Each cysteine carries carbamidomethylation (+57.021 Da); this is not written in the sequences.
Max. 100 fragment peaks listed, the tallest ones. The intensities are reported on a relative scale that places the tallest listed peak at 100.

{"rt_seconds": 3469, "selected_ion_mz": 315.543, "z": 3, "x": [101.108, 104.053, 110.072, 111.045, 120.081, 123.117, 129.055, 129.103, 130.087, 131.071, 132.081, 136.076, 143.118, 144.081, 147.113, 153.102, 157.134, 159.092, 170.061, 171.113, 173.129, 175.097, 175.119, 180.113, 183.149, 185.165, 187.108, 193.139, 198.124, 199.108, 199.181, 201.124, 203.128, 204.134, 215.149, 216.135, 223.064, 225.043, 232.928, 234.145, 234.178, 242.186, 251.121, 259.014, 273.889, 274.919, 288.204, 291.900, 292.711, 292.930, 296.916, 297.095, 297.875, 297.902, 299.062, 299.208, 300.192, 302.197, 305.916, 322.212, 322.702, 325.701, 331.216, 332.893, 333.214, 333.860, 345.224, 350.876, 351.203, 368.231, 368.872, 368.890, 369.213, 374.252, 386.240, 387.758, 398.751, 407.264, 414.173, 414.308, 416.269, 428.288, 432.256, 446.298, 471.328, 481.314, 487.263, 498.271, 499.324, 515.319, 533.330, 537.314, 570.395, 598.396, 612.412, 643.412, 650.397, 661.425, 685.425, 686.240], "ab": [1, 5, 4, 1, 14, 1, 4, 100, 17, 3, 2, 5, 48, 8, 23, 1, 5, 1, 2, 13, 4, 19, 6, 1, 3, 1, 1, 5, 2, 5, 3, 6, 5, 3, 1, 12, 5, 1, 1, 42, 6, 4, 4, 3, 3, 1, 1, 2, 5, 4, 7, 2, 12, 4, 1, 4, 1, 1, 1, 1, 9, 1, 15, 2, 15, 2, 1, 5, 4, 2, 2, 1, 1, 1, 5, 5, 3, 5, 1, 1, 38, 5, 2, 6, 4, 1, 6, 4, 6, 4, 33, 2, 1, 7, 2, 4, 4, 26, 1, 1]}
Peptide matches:
  LGLKSLVSK | 0.70
  LGIKSLVSK | 0.25
Ion assignments, assuming the first:
101.108  immonium K
129.103  y1-H2O
130.087  y1-NH3
143.118  a2
147.113  y1
153.102  b2-H2O
171.113  b2
173.129  SL-CO internal
187.108  VS internal
201.124  SL internal
216.135  y2-H2O
234.145  y2
242.186  LK internal
299.208  GLK internal
300.192  SLV internal
322.212  y6-H2O²⁺
322.702  y6-NH3²⁺
331.216  y6²⁺
333.214  y3
386.240  GLKS internal
387.758  y7²⁺
407.264  y8-H2O²⁺
416.269  y8²⁺
428.288  y4-H2O
446.298  y4
471.328  a5
481.314  b5-H2O
499.324  b5
515.319  y5-H2O
533.330  y5
612.412  b6
643.412  y6-H2O
661.425  y6

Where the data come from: The origin of the sample is Homo sapiens. Conditions of this sample: strain: K562; material: cytoplasmic fraction; extract: total protein; method: nanoLC-MS/MS Q Exactive Plus, data-dependent. Protein cleavage by trypsin. Fragmentation type: HCD.